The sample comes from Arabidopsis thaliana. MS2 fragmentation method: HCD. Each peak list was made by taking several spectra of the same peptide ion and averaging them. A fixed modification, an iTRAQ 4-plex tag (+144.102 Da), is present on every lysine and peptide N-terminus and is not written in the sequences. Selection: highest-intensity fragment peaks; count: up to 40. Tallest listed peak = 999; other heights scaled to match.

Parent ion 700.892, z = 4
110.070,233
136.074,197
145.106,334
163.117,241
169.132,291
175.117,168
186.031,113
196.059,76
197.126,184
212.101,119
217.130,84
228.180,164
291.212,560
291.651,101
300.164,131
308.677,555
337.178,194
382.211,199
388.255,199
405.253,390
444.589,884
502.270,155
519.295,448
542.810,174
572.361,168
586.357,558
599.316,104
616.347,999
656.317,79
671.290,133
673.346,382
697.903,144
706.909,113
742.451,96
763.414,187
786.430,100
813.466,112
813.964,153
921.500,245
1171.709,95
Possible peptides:
- RWADIIKPGSVNTDPVFPNNK (prob. 99%)
Chemical formula: C119[13C]9H202N33[15N]3O34
Calculated mass: 2799.5397 Da
From protein: Photosystem I chlorophyll a/b-binding protein 2, chloroplastic (LHCA2, Q9SYW8)
Location: 155-175
Organism: Arabidopsis thaliana
Fragment matches: y(1) 291.212 | y(2) 405.253 | y(3) 519.295 | y(4) 616.347 | y(4)^2 308.677 | y(5) 763.414 | y(5)^2 382.211 | b(4) 673.346 | b(4)^2 337.178 | b(5) 786.430 | b(7) 1171.709 | b(7)^2 586.357 | b(10)^2 706.909 | b(12)^2 813.466 | b(14)^2 921.500 | y(3)-NH3 502.270 | y(4)-NH3 599.316 | y(4)-NH3^2 300.164 | b(4)-NH3 656.317 | b(10)-H2O^2 697.903 | internal PV-CO 169.132 | internal PV 197.126 | internal PN 212.101 | cleaved tag 145.106 | b(12)^2 13C 813.964